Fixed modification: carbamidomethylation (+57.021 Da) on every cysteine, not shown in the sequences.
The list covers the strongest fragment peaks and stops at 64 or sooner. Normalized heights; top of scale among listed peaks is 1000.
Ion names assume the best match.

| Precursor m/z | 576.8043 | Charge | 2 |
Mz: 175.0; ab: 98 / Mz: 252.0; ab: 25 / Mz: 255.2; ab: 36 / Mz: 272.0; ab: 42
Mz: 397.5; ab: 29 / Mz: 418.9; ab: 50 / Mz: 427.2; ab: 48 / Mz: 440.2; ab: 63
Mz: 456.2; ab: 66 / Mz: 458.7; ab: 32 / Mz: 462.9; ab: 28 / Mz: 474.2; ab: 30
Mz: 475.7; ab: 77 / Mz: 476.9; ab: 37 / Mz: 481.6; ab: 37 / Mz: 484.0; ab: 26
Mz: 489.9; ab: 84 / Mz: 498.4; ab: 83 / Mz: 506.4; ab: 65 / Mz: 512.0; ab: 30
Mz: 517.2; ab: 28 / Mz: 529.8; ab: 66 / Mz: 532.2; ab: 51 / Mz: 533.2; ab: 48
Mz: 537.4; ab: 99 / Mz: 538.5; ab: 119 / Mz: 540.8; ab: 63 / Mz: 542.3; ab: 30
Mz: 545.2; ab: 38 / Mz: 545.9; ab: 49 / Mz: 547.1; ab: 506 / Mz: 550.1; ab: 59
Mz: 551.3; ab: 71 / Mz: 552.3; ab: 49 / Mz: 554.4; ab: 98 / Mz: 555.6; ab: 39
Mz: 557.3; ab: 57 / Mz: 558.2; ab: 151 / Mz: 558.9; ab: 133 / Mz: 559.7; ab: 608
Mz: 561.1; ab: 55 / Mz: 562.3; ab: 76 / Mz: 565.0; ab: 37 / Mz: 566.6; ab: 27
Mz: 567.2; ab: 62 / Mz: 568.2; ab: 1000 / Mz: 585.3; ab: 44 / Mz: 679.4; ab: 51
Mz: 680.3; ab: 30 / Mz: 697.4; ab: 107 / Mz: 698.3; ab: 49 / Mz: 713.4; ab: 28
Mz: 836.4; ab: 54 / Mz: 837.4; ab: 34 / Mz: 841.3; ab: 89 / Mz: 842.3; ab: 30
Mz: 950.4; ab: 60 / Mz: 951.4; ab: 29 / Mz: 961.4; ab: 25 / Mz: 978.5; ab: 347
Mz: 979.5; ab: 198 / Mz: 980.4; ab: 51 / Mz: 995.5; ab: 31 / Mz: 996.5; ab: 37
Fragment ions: 175.0 (y1 +R), 440.2 (y3 +QH), 568.2 (y4 +Q), 697.4 (y5 +E), 456.2 (b3 +WLR), 585.3 (b4 +E), 713.4 (b5 +Q), 841.3 (b6 +Q), 978.5 (b7 +H), 489.9 (b7^2+), 551.3 (y4-17), 836.4 (y6-17), 567.2 (b4-18), 961.4 (b7-17), 272.0 (a2), 698.3 (y5 13C), 837.4 (y6-17 13C), 842.3 (b6 13C), 979.5 (b7 13C)
Top candidate: WLREQQHR
Match probability: 0.99
PTMs: none; Molecular formula: C50H77N19O13; Calculated monoisotopic mass: 1151.5948 Da; Share of listed intensity explained: 42%; Protein match: Monofunctional C1-tetrahydrofolate synthase, mitochondrial (Mthfd1l, Q3V3R1)

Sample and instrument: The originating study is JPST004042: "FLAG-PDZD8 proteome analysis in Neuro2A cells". The origin of the sample is Mus musculus. The sample: strain: Neuro2A; material: cells; extract: anti-FLAG immunoprecipitate, SDS-PAGE separated. The digest was prepared with trypsin. Instrument for these spectra: LTQ Orbitrap. Fragment m/z values are accurate only to about 0.5.